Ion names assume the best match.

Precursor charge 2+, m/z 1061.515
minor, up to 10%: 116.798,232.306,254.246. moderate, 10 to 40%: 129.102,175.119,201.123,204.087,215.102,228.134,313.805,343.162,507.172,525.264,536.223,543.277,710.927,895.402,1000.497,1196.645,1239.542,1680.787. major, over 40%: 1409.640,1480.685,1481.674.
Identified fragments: 175.119 = y1+ +R, 536.223 = y4+ +NC[+57.0215]S, 895.402 = y7+ +PYV, 1239.542 = y10+ +TEN, 1409.640 = y12+ +GL, 1480.685 = y13+ +A, 1680.787 = y15+ +TV, 228.134 = b3+ +AGV, 343.162 = b4+ +D, 543.277 = b6+ +VT, 525.264 = b6-H2O+, 201.123 = internal VT, 215.102 = internal VD
Best candidate: AGVDVTVAGLTENPYVNC[+57.0215]SR, probability 99%
Mods: carbamidomethylation on C18
Formula: C89H144N26O32S
Calculated monoisotopic mass: 2121.0161 Da
Intensity explained: 61%
Cleavages seen: 10 of 19
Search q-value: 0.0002
Protein: Protein dj-1beta (LOC551882, A0A7M7GPV3)
Organism: Apis mellifera
Precursor neutral mass: 2121.015 Da
Stretches of unproven order: A1-V3, G9-L10, T11-N13, P14-V16, N17-S19

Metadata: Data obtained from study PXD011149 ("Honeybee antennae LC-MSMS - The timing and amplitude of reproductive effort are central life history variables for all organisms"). The analysed material came from Apis mellifera. Digestion of the proteins employed trypsin. Analysis was carried out on Q Exactive.